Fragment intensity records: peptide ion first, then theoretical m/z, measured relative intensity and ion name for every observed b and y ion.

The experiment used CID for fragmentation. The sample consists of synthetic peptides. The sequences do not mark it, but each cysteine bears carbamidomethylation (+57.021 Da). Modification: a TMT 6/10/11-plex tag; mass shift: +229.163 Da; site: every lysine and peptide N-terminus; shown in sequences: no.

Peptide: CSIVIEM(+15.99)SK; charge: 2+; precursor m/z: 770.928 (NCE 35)
590.317 -> 2 "b3"
689.385 -> 3 "b4"
739.386 -> 100 "y4"
802.469 -> 2 "b5"
852.470 -> 1 "y5"
931.512 -> 2 "b6"
951.538 -> 1 "y6"

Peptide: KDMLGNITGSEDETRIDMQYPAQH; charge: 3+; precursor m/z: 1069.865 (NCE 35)
351.731 -> 2 "b2^2"
452.225 -> 14 "y4"
502.304 -> 1 "b5^2"
559.326 -> 7 "b6^2"
587.428 -> 3 "b1"
615.289 -> 5 "y5"
615.868 -> 6 "b7^2"
629.803 -> 1 "y10^2"
666.391 -> 2 "b8^2"
680.327 -> 2 "y11^2"
694.902 -> 2 "b9^2"
702.455 -> 12 "b2"
738.418 -> 3 "b10^2"
743.347 -> 2 "y6"
744.849 -> 6 "y12^2"
802.362 -> 4 "y13^2"
802.940 -> 3 "b11^2"
833.496 -> 3 "b3"
860.453 -> 9 "b12^2"
874.388 -> 12 "y7"
910.399 -> 8 "y15^2"
924.974 -> 4 "b13^2"
938.910 -> 3 "y16^2"
946.580 -> 8 "b4"
975.498 -> 13 "b14^2"
989.415 -> 7 "y8"
1003.601 -> 7 "b5"
1045.976 -> 4 "y18^2"
1053.549 -> 6 "b15^2"
1102.499 -> 2 "y9"
1102.997 -> 2 "y19^2"
1110.091 -> 4 "b16^2"
1117.644 -> 3 "b6"
1131.508 -> 2 "y20^2"
1167.604 -> 63 "b17^2"
1188.050 -> 1 "y21^2"
1230.728 -> 4 "b7"
1233.125 -> 14 "b18^2"
1253.570 -> 7 "y22^2"
1258.600 -> 1 "y10"
1297.154 -> 51 "b19^2"
1311.084 -> 1 "y23^2"
1331.776 -> 2 "b8"
1359.647 -> 2 "y11"
1378.685 -> 100 "b20^2"
1388.797 -> 2 "b9"
1427.212 -> 3 "b21^2"
1462.730 -> 22 "b22^2"
1475.829 -> 1 "b10"
1488.690 -> 2 "y12"
1526.760 -> 71 "b23^2"
1603.717 -> 1 "y13"
1604.872 -> 2 "b11"
1719.899 -> 7 "b12"
1848.941 -> 2 "b13"
1876.813 -> 1 "y16"

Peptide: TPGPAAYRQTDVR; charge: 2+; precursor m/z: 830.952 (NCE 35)
274.187 -> 39 "y2"
331.218 -> 6 "b1"
485.292 -> 1 "b3"
618.321 -> 2 "y5"
653.382 -> 2 "b5"
665.847 -> 10 "y12^2"
694.362 -> 10 "b11^2"
724.419 -> 1 "b6"
743.896 -> 5 "b12^2"
774.422 -> 2 "y6"
887.482 -> 2 "b7"
1043.583 -> 1 "b8"
1272.690 -> 1 "b10"
1330.686 -> 4 "y12"
1387.717 -> 100 "b11"
1486.785 -> 4 "b12"

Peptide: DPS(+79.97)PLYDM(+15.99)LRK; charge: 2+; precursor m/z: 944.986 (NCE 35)
345.197 -> 25 "b1"
376.276 -> 7 "y1"
442.250 -> 1 "b2"
609.248 -> 3 "b3"
640.865 -> 10 "y8^2"
645.461 -> 1 "y3"
724.365 -> 100 "y9^2"
757.352 -> 31 "b10^2"
772.891 -> 43 "y10^2"
792.496 -> 15 "y4"
819.385 -> 3 "b5"
907.523 -> 8 "y5"
982.448 -> 4 "b6"
1070.587 -> 3 "y6"
1097.475 -> 10 "b7"
1280.723 -> 24 "y8"
1447.722 -> 8 "y9"
1513.696 -> 2 "b10"
1544.775 -> 22 "y10"

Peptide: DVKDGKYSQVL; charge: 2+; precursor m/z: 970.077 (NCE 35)
345.197 -> 3 "b1"
444.266 -> 2 "b2"
665.919 -> 11 "b6^2"
747.450 -> 5 "b7^2"
748.448 -> 8 "y9^2"
790.966 -> 16 "b8^2"
797.982 -> 86 "y10^2"
801.523 -> 6 "b3"
854.995 -> 64 "b9^2"
904.530 -> 63 "b10^2"
916.550 -> 100 "b4"
1023.604 -> 76 "y7"
1138.631 -> 6 "y8"
1330.830 -> 2 "b6"
1495.888 -> 1 "y9"
1594.957 -> 3 "y10"

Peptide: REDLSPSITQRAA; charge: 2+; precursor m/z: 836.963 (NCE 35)
386.271 -> 12 "b1"
507.775 -> 4 "b7^2"
515.314 -> 12 "b2"
546.299 -> 4 "y5"
564.317 -> 100 "b8^2"
579.809 -> 12 "y11^2"
614.840 -> 36 "b9^2"
630.341 -> 64 "b3"
659.383 -> 4 "y6"
678.870 -> 12 "b10^2"
743.425 -> 20 "b4"
756.920 -> 40 "b11^2"
792.439 -> 52 "b12^2"
930.500 -> 8 "y9"
1014.542 -> 4 "b7"
1043.584 -> 60 "y10"
1127.626 -> 4 "b8"
1158.611 -> 12 "y11"
1287.654 -> 8 "y12"

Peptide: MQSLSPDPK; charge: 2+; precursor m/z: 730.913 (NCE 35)
361.211 -> 1 "b1"
376.276 -> 3 "y1"
473.328 -> 100 "y2"
489.269 -> 2 "b2"
576.301 -> 2 "b3"
685.408 -> 4 "y4"
689.385 -> 5 "b4"
772.440 -> 3 "y5"
776.417 -> 8 "b5"
972.556 -> 1 "y7"
988.497 -> 78 "b7"

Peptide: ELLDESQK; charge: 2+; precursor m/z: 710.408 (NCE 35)
359.213 -> 28 "b1"
376.276 -> 21 "y1"
472.297 -> 30 "b2"
504.334 -> 8 "y2"
585.381 -> 26 "b3"
591.366 -> 41 "y3"
700.408 -> 100 "b4"
720.409 -> 67 "y4"
829.450 -> 27 "b5"
835.436 -> 41 "y5"
916.482 -> 8 "b6"
948.520 -> 32 "y6"
1044.541 -> 13 "b7"
1061.604 -> 36 "y7"

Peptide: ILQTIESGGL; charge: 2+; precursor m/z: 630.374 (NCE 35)
246.145 -> 5 "y3"
333.177 -> 24 "y4"
343.254 -> 27 "b1"
456.338 -> 7 "b2"
462.219 -> 34 "y5"
575.304 -> 2 "y6"
584.397 -> 100 "b3"
676.351 -> 5 "y7"
685.445 -> 5 "b4"
798.529 -> 54 "b5"
804.410 -> 5 "y8"
917.494 -> 5 "y9"
927.571 -> 51 "b6"
1014.603 -> 17 "b7"
1071.625 -> 5 "b8"
1128.646 -> 10 "b9"

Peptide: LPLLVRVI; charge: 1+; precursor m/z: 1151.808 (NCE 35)
343.254 -> 13 "b1"
387.271 -> 3 "y3"
440.307 -> 3 "b2"
486.340 -> 4 "y4"
553.391 -> 29 "b3"
599.424 -> 2 "y5"
666.475 -> 67 "b4"
712.508 -> 1 "y6"
765.544 -> 68 "b5"
809.561 -> 32 "y7"
921.645 -> 100 "b6"
1020.713 -> 43 "b7"

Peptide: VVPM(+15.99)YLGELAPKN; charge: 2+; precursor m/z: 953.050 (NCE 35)
329.239 -> 42 "b1"
428.307 -> 100 "b2"
587.371 -> 100 "y3"
658.409 -> 33 "y4"
739.400 -> 17 "y11^2"
771.493 -> 33 "y5"
788.934 -> 8 "y12^2"
835.459 -> 17 "b5"
887.023 -> 33 "b12^2"
957.557 -> 8 "y7"
1070.641 -> 25 "y8"
1134.607 -> 25 "b8"
1233.704 -> 8 "y9"
1247.691 -> 17 "b9"
1318.728 -> 58 "b10"
1477.792 -> 67 "y11"

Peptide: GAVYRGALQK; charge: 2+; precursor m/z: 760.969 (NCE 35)
287.192 -> 7 "b1"
358.229 -> 16 "b2"
373.242 -> 4 "y5^2"
376.276 -> 64 "y1"
388.734 -> 2 "b5^2"
451.293 -> 5 "y6^2"
452.764 -> 4 "b7^2"
457.297 -> 16 "b3"
504.334 -> 25 "y2"
509.306 -> 2 "b8^2"
532.824 -> 9 "y7^2"
573.335 -> 42 "b9^2"
582.359 -> 42 "y8^2"
617.418 -> 20 "y3"
620.361 -> 11 "b4"
688.456 -> 16 "y4"
745.477 -> 100 "y5"
776.462 -> 18 "b5"
833.483 -> 5 "b6"
901.578 -> 11 "y6"
904.520 -> 9 "b7"
1017.604 -> 22 "b8"
1064.641 -> 16 "y7"
1145.663 -> 42 "b9"
1163.710 -> 36 "y8"
1234.747 -> 5 "y9"